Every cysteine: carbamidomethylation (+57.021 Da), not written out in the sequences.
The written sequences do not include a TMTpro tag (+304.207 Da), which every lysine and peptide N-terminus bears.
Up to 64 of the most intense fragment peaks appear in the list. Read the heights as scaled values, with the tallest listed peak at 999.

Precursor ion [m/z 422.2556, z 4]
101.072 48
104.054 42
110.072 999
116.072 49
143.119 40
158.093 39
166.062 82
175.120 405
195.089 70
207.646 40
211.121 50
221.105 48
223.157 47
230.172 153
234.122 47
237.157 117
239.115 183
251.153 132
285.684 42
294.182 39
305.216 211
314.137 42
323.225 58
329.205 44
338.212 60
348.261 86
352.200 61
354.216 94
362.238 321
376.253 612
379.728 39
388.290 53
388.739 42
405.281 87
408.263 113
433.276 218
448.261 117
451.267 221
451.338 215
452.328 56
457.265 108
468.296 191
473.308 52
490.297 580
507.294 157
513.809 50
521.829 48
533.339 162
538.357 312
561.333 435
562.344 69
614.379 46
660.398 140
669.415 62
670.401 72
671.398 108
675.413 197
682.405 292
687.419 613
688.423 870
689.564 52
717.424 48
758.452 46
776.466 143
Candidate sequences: {"GAGAVIHTHSK": "99%"}
Mods: only the fixed ones | Molecular formula: C62[13C]14H126N18[15N]4O20 | Calculated mass: 1684.9870 Da | Error: +3.7 ppm | Backbone bonds with an ion: 9 of 10 | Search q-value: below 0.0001 | Taxon: Mus musculus | Neutral mass: 1684.993 Da
Ions assigned: imm. H 110.072 | intact tag 305.216 | y3-18^2+ 329.205 | y3^2+ 338.212 | internal-IHT 352.200 | b1 362.238 | y4-18^2+ 379.728 | y4^2+ 388.739 | a2 405.281 | b2 433.276 | y5-18^2+ 448.261 | internal-VIHT 451.267 | y5^2+ 457.265 | b3 490.297 | y6^2+ 513.809 | a4 533.339 | y2 538.357 | b4 561.333 | b5 660.398 | y3 675.413 | y4-18 758.452 | y4 776.466

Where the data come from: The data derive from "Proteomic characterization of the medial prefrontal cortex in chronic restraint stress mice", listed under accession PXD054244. The sample was prepared from Mus musculus. Experimental condition: material: medial prefrontal cortex. Protease used: trypsin. Instrument | Orbitrap Fusion Lumos.